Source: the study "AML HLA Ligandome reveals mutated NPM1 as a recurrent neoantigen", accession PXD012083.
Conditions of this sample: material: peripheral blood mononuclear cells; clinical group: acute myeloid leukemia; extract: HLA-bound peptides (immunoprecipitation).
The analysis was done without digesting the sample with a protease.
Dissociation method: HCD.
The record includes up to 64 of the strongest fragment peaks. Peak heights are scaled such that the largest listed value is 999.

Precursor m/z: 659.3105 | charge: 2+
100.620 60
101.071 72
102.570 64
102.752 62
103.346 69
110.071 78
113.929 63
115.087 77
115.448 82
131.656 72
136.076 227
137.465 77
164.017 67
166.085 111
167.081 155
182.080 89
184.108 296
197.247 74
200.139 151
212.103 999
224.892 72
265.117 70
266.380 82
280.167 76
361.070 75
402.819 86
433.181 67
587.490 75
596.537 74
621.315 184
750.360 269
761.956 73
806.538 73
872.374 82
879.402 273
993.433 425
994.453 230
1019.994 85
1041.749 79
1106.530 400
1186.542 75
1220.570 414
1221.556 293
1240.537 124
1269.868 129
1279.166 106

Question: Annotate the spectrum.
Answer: y1+ at 166.09, y5+ at 621.32, y6+ at 750.36, y7+ at 879.40, y8+ at 993.43, y9+ at 1106.53, y10+ at 1220.57, b2+ at 212.10, a2+ at 184.11, Imm-Q at 101.07

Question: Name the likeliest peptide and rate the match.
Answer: PNLNEEQRNGF
Probability correct: 0.99